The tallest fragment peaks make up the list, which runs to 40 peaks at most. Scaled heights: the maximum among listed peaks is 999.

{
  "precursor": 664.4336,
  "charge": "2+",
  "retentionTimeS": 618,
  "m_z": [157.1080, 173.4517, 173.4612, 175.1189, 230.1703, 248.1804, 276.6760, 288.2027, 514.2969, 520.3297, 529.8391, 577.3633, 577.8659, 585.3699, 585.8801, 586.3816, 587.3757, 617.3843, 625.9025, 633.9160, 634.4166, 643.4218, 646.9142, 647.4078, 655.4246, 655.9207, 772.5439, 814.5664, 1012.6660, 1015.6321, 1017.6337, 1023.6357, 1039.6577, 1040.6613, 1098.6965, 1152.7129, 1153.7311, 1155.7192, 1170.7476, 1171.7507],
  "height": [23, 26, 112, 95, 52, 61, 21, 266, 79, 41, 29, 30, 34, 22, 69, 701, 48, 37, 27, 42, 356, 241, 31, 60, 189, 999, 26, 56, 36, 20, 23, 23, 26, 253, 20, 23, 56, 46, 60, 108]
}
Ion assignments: 175.1189 -> y1 +R, 288.2027 -> y2 +L, 514.2969 -> y4 +PE, 814.5664 -> b3 +[TMT6plex]-AK[TMT6plex]R, 1040.6613 -> b5 +PE, 157.1080 -> y1-H2O, 1023.6357 -> b5-NH3, 1012.6660 -> a5, 655.4246 -> precursor-H2O++, 655.9207 -> precursor-NH3++, 230.1703 -> whole tag
Likeliest peptide: [TMT6plex]-AK[TMT6plex]RPELR
Probability correct: 80%
Alternatives: something unlisted (20%)
Precursor neutral mass: 1326.853 Da

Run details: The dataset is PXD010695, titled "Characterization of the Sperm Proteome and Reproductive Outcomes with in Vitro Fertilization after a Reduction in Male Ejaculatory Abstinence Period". The sample comes from Homo sapiens. Recorded for this sample: material: sperm from semen; clinical group: normal. The digest was prepared with trypsin. MS2 spectra: HCD, acquired on Orbitrap Fusion.